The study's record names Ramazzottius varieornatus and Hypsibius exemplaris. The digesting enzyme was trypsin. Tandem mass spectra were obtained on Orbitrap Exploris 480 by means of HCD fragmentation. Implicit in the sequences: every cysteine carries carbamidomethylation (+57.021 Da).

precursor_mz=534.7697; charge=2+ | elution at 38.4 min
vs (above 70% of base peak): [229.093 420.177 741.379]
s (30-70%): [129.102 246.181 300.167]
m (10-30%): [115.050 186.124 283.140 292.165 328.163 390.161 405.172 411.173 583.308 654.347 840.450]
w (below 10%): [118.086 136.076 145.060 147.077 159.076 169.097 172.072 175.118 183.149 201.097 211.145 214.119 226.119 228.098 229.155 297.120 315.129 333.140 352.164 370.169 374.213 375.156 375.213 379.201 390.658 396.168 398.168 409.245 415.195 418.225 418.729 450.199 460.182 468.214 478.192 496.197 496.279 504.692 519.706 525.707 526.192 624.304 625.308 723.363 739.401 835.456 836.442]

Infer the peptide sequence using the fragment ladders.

Precursor record: m/z 534.7697 | charge 2+ | neutral mass 1067.525 Da.

y series, read from the C-terminus, beginning at water plus a proton (19.018):
y1 118.086: +99.068 = V
y2 246.181: +128.095 = K
y3 409.245: +163.064 = Y
y4 496.279: +87.034 = S
y5 583.308: +87.029 = S
y6 654.347: +71.039 = A
y7 741.379: +87.032 = S
y8 840.450: +99.071 = V
From the last y ion up to MH+: 228.08 = a gap consistent with M + P, or N + N

b-ion ladder, read starting at the N-terminus, from a single proton (1.007):
b ion 115.050: +114.043 = a gap consistent with N, or G + G
b ion 229.093: +114.043 = N
b ion 328.163: +99.070 = V
b ion 415.195: +87.032 = S

Combined: <gap 114.043>NVSASSYKV. These steps give only the mass of each gap.

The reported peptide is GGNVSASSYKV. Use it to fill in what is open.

Gap 114.043 -> GG (114.043)
Whole peptide: calculated 1067.525 Da, measured 1067.525.

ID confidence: high, 99%
Peak identities:
  118.086 y1
  246.181 y2
  409.245 y3
  496.279 y4
  583.308 y5
  654.347 y6
  741.379 y7
  840.450 y8
  115.050 b2
  229.093 b3
  328.163 b4
  415.195 b5
  229.155 y2-NH3
  723.363 y7-H2O
  398.168 b5-NH3
  201.097 a3
  300.167 a4
  159.076 internal SA
  172.072 internal GN
  186.124 internal NV-CO
  214.119 internal NV
  292.165 internal YK
  333.140 internal SASS
  379.201 internal SYK
  136.076 immonium Y